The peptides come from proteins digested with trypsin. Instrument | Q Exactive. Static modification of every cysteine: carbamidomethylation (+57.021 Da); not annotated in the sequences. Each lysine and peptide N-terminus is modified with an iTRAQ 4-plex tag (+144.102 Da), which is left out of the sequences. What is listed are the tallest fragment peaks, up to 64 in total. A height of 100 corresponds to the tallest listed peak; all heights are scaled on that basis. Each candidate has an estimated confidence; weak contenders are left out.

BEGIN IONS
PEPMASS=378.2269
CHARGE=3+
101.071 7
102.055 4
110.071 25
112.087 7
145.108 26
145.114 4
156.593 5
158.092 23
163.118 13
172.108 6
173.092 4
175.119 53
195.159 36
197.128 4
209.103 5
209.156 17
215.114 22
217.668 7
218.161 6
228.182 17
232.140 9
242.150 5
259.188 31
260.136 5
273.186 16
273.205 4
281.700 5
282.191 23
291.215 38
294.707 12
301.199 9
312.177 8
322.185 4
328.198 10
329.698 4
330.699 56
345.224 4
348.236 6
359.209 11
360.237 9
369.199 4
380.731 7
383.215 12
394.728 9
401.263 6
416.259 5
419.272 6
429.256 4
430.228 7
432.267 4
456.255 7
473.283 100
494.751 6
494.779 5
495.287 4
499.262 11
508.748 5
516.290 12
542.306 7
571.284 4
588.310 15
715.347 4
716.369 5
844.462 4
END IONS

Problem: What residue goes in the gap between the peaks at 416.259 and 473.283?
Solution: Gap: 57.024 | Match: glycine (G) | Residue mass: 57.021

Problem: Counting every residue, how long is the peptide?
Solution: 8 residues.

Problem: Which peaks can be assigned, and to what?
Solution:
175.119	y1
232.140	y2
345.224	y3
416.259	y4
473.283	y5
588.310	y6
716.369	y7
209.156	b1(2+)
273.186	b2(2+)
330.699	b3(2+)
359.209	b4(2+)
394.728	b5(2+)
158.092	y1-17
215.114	y2-17
328.198	y3-17
456.255	y5-17
571.284	y6-17
322.185	b3-17(2+)
242.150	internal GAI
101.071	imm. Q
112.087	imm. R-17
145.108	tag ion

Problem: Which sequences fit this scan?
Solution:
- KQN(deam)GAIGR (0.99)